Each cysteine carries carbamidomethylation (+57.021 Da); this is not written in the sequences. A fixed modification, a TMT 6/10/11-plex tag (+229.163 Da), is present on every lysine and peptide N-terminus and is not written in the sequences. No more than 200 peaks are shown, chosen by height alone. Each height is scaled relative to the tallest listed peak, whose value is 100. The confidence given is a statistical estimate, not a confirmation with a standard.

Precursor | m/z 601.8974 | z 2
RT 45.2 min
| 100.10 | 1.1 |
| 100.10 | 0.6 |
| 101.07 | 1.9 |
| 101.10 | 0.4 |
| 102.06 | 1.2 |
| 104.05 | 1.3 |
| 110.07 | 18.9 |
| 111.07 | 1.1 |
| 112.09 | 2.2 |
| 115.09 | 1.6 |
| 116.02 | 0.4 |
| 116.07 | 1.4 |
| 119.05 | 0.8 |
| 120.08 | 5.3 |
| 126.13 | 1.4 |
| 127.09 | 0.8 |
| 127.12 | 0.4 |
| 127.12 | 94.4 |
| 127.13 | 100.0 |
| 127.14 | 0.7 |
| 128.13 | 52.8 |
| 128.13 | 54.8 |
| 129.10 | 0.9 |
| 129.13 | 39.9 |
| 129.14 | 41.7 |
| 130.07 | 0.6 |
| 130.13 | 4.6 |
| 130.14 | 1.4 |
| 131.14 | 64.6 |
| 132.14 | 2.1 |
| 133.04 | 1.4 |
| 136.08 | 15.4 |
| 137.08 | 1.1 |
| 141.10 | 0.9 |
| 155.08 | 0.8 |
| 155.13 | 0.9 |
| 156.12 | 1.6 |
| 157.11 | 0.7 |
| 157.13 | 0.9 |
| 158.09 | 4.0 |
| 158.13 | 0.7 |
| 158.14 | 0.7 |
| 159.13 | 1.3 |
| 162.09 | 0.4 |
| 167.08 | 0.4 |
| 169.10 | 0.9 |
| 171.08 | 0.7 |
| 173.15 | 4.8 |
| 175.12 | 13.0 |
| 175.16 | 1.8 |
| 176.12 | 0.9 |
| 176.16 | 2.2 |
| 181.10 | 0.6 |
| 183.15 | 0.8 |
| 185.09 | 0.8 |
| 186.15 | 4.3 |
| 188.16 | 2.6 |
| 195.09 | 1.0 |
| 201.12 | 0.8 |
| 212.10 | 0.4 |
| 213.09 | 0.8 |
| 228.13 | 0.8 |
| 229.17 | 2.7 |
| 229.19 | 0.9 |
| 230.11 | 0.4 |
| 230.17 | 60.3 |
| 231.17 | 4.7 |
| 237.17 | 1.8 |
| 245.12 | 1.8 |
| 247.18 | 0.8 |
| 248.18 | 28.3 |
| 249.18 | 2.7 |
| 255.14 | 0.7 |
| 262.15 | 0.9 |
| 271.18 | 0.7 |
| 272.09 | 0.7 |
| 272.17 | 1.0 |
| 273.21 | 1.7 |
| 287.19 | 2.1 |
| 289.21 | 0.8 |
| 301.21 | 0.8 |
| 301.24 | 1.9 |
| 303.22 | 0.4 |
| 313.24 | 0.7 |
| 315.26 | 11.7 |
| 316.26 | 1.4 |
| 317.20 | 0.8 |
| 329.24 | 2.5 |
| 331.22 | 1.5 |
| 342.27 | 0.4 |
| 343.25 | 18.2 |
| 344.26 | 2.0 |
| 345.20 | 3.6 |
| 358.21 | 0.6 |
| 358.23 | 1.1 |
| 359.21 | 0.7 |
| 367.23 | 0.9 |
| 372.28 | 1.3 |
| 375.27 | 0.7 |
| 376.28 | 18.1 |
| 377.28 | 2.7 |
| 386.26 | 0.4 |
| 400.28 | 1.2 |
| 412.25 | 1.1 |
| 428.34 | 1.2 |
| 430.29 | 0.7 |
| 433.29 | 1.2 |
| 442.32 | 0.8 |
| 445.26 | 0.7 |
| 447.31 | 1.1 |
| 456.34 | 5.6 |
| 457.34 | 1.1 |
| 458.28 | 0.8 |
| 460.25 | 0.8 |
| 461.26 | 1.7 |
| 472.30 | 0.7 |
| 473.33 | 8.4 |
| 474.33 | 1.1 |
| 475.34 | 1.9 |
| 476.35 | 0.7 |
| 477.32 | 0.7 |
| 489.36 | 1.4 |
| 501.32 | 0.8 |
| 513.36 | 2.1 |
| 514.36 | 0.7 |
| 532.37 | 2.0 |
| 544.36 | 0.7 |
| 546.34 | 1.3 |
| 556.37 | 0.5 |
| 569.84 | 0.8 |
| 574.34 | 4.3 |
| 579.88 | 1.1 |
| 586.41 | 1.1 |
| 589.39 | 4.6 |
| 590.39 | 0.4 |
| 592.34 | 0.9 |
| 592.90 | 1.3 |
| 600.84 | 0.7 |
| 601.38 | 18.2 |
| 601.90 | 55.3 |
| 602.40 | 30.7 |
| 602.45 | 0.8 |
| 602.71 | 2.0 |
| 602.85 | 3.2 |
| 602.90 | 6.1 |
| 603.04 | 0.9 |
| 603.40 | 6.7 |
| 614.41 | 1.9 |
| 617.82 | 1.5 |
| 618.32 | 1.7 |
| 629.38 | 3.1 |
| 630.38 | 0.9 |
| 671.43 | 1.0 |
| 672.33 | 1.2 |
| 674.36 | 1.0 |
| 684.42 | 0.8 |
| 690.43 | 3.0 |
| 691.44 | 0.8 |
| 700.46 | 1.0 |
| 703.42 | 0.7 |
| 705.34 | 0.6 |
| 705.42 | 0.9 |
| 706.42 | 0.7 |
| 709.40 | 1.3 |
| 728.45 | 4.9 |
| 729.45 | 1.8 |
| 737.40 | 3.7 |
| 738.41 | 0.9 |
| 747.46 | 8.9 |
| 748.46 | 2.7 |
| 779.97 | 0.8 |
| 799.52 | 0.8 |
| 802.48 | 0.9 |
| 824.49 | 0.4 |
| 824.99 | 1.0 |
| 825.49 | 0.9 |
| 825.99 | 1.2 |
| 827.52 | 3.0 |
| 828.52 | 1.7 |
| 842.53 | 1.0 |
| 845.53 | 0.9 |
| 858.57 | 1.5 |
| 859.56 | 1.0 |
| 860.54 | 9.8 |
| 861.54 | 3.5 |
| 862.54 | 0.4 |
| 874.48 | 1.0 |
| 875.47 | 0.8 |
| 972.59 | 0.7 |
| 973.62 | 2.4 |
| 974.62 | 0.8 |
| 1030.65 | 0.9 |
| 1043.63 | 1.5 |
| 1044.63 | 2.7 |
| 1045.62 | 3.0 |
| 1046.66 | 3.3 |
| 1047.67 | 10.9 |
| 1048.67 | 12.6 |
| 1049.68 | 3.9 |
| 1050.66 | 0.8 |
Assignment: IIGTGGVK
Match probability: 99%
Competing matches: -
Mods: only the fixed ones
Formula: C49[13C]8H101N11[15N]2O14
Precursor mass error: +0.2 ppm
Cleavages seen: 7 of 7
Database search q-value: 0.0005
Measured neutral mass: 1201.780 Da
Order taken from the database: none
Ions assigned: 126.13: reporter ion, 127.12: reporter ion, 127.13: reporter ion, 128.13: reporter ion, 128.13: reporter ion, 129.13: reporter ion, 129.14: reporter ion, 130.13: reporter ion, 130.14: reporter ion, 131.14: reporter ion, 132.14: reporter ion 13C, 230.17: intact tag, 231.17: intact tag 13C, 315.26: a1, 316.26: a1 13C, 343.25: b1, 344.26: b1 13C, 376.28: y1, 377.28: y1 13C, 428.34: a2, 456.34: b2, 457.34: b2 13C, 475.34: y2, 476.35: y2 13C, 513.36: b3, 514.36: b3 13C, 532.37: y3, 586.41: a4, 589.39: y4, 590.39: y4 13C, 601.90: prec++, 602.40: prec++ 13C, 614.41: b4, 671.43: b5, 690.43: y5, 691.44: y5 13C, 700.46: a6, 728.45: b6, 729.45: b6 13C, 747.46: y6, 748.46: y6 13C, 799.52: a7, 827.52: b7, 828.52: b7 13C, 842.53: y7-H2O, 860.54: y7, 861.54: y7 13C, 862.54: y7 13C2

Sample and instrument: Digestion was done with trypsin. Fragmentation was carried out by HCD, with Q Exactive as the instrument.